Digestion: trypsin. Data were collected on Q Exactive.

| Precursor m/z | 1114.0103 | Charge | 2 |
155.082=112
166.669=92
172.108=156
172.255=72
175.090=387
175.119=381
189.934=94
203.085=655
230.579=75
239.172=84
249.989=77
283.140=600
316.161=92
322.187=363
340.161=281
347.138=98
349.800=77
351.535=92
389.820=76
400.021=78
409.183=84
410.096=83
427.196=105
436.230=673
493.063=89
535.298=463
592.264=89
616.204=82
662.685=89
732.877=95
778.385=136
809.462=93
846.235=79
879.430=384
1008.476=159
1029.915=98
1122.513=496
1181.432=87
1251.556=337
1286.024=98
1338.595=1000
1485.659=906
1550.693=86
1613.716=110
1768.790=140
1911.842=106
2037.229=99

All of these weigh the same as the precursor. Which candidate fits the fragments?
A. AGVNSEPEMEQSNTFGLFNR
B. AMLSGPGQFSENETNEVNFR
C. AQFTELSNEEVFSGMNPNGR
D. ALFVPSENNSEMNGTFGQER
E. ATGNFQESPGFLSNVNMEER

Final answer: B, AMLSGPGQFSENETNEVNFR. Counting the matched b and y ions gives 2 for A, 14 for B, 1 for C, 1 for D and 1 for E.

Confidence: high, 99%
Assignments: y1 (175.119), y2 (322.187), y3 (436.230), y4 (535.298), y6 (778.385), y7 (879.430), y8 (1008.476), y9 (1122.513), y10 (1251.556), y11 (1338.595), y12 (1485.659), y13 (1613.716), y17 (1911.842), b2 (203.085), a2 (175.090), internal GP (155.082), internal PGQ (283.140), internal GPGQ (340.161)